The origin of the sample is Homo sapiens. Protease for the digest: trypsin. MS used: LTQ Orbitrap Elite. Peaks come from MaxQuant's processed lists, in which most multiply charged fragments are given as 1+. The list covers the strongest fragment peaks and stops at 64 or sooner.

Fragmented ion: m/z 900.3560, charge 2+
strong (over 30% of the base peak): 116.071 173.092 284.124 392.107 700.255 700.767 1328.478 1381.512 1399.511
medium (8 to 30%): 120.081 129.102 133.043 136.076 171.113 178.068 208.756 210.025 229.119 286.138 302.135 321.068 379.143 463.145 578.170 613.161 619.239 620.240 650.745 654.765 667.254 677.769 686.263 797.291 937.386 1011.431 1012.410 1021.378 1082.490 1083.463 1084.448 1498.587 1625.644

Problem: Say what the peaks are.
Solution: 700.26: b12++, 116.07: y1, 1328.48: b11, 173.09: y2, 284.12: y3-H2O, 1381.51: b12-H2O, 392.11: b3, 1399.51: b12, 302.14: y3, 379.14: AC[Carbamidomethyl]F internal, 321.07: b2, 1498.59: b13, 578.17: b5, 120.08: imm(F), 229.12: VE internal, 463.15: b4, 133.04: a1, 171.11: AV internal, 1021.38: b9, 286.14: VEG internal

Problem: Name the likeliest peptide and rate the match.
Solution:
- C[Carbamidomethyl]C[Carbamidomethyl]AADDKEAC[Carbamidomethyl]FAVEGP, confident

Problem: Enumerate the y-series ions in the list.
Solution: y1, y2 and y3.

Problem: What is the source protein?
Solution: Albumin (ALB, P02769, Bos taurus), residues 581 to 596.

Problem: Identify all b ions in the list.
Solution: b2, b3, b4, b5, b9, b11, b12 and b13.

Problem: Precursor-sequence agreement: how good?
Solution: A theoretical m/z of 900.3553 puts the error at +0.8 ppm.